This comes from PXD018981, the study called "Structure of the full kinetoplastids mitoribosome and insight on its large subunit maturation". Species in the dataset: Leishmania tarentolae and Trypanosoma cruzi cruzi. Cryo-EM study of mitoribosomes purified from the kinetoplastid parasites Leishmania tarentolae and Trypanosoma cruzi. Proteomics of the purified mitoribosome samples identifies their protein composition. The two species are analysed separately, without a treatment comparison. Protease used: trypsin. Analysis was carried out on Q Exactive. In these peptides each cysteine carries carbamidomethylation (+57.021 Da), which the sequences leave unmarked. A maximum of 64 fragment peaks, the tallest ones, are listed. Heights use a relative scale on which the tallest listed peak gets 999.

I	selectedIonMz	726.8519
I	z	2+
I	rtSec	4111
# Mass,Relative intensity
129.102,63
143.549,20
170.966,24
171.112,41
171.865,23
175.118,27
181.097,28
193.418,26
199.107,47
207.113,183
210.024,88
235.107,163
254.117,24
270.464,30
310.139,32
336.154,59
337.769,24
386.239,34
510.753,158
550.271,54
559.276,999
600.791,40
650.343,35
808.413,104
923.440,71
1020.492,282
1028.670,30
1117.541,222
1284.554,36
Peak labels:
mz,ion
175.118,y1
650.343,y6
808.413,y8
923.440,y9
1020.492,y10
510.753,y10^2+
1117.541,y11
559.276,y11^2+
235.107,b2
336.154,b3
550.271,y11-18^2+
600.791,y12-18^2+
207.113,a2
171.112,int(TP-28)
181.097,int(TP-18)
199.107,int(TP)
310.139,int(PPD)
Possible peptides: {"SFTPPDGTSTTVSR": "99%"}
Calculated mass: 1451.6892 Da
Precursor error: +0.0 ppm
Intensity explained: 86%
Cleavages seen: 7 of 13
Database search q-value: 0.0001
Observed mass: 1451.689 Da